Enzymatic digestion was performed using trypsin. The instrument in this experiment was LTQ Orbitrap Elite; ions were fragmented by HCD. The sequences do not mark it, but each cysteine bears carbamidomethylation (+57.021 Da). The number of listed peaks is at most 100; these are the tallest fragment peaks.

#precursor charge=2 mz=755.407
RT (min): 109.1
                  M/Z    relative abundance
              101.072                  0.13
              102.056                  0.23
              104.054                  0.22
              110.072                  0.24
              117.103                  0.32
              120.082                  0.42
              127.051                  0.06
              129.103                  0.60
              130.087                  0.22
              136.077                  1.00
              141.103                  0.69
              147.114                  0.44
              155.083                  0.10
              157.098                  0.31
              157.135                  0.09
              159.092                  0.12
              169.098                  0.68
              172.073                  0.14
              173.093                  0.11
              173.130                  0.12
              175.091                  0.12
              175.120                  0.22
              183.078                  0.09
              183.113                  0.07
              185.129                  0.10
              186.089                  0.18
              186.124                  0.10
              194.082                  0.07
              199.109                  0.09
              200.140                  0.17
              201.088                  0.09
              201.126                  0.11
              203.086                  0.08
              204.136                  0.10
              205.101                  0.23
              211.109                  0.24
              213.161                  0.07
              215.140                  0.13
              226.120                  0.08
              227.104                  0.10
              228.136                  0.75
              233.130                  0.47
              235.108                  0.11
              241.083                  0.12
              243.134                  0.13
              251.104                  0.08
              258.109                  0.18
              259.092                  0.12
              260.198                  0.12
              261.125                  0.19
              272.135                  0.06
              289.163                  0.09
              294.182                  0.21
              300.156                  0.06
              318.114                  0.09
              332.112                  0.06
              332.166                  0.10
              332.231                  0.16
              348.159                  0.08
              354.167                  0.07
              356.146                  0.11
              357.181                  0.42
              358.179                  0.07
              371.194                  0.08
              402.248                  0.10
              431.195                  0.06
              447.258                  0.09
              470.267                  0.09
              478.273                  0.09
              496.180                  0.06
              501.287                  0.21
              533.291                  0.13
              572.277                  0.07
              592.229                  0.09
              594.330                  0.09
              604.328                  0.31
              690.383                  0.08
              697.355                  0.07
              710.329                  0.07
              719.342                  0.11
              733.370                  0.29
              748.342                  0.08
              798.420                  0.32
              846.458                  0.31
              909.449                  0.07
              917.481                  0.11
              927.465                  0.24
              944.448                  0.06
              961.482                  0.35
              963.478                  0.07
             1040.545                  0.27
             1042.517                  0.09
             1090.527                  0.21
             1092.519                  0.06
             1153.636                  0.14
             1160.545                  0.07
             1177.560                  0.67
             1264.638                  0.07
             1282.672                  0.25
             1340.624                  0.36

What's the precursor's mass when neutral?
Subtract 1.00728 from the m/z and multiply the result by 2: 1508.799 Da.

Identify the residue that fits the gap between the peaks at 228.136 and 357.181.
A gap of 129.045 fits glutamate (E), residue mass 129.043.

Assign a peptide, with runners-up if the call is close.
#1 VQELLEGFFDGKK (very strong, 99%)

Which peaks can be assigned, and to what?
Q immonium 101.07; E immonium 102.06; F immonium 120.08; y1-H2O 129.10; y1-NH3 130.09; y1 147.11; a2 200.14; b2-NH3 211.11; b2 228.14; internal LEG 300.16; y3 332.23; b3 357.18; internal QEL 371.19; y4 447.26; b4 470.27; y5 594.33; y12-NH3++ 697.36; y7 798.42; y8-H2O 909.45; y8 927.47; y9 1040.55; y10 1153.64; y11 1282.67

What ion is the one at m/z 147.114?
The ion observed at m/z 147.114 is y1. It represents the last residue (K), charge 1+.

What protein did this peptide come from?
Endoplasmic reticulum chaperone BIP (KAR2, A0A1D8PG96), residues 390 to 402.

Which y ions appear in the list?
y1, y3, y4, y5, y7, y8, y9, y10 and y11.

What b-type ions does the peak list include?
b2, b3 and b4.